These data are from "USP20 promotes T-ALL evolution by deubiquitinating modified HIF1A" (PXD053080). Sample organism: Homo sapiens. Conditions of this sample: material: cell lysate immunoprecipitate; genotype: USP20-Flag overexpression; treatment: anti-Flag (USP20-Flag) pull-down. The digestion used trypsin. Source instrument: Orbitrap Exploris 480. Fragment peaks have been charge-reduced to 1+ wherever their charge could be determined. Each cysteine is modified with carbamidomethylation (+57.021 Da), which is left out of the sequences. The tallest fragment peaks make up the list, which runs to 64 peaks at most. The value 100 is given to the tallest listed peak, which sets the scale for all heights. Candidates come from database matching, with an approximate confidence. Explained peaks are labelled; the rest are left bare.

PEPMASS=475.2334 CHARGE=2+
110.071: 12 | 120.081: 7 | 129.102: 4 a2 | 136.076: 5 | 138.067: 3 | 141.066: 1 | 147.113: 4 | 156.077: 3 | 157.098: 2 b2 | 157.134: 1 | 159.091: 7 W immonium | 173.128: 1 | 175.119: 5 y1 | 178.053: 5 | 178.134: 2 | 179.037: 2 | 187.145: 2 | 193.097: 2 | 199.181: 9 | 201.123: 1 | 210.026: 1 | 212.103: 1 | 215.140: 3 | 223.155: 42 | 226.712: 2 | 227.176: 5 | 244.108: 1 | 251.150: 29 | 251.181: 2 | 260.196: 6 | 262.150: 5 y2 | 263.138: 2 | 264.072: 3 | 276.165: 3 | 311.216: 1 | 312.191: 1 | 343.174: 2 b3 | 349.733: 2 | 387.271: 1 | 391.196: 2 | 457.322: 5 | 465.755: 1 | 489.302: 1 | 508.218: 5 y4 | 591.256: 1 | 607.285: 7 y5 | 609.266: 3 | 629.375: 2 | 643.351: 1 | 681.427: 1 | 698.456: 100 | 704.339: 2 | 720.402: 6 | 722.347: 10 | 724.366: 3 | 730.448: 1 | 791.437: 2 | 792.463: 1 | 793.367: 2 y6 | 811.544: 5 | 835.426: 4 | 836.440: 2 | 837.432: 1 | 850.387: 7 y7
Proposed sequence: VGWVMDSR (85%); alternatively something unlisted (15%)
Molecular formula: C41H64N12O12S; Error: +3.7 ppm; Matched intensity: 12%; Cleavages seen: 6 of 7; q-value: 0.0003; Observed mass: 948.452 Da; Peptide ends: one end was not made by the enzyme; Stretches of unproven order: M5-D6